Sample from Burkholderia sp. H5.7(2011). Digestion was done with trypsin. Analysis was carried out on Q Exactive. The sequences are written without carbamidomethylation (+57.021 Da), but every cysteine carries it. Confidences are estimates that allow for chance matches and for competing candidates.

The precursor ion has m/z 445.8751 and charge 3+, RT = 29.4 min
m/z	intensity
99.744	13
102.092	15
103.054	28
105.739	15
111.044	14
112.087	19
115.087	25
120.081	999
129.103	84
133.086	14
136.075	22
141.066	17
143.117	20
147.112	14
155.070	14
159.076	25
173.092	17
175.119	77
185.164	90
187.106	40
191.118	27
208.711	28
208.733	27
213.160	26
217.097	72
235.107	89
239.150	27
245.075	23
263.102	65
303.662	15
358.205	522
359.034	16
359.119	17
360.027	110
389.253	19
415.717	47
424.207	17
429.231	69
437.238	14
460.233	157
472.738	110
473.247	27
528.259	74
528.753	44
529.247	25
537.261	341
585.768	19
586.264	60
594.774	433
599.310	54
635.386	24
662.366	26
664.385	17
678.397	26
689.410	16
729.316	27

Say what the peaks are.
* 112.087 = immonium R-NH3
* 120.081 = immonium F
* 175.119 = y1+
* 235.107 = a2+
* 245.075 = internal DE
* 263.102 = b2+
* 358.205 = y6++
* 359.119 = internal DEN
* 415.717 = y7++
* 460.233 = y4+
* 472.738 = y8++
* 528.259 = y9-H2O++
* 537.261 = y9++
* 585.768 = y10-H2O++
* 586.264 = y10-NH3++
* 594.774 = y10++
* 599.310 = y5-NH3+

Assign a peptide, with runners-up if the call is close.
FDENDVRPMGR
How sure: very high
Could also be: none

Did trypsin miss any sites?
The peptide contains none.

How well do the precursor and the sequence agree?
Compared with the calculated m/z (445.8752), the error amounts to -0.2 ppm.

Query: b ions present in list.
b2.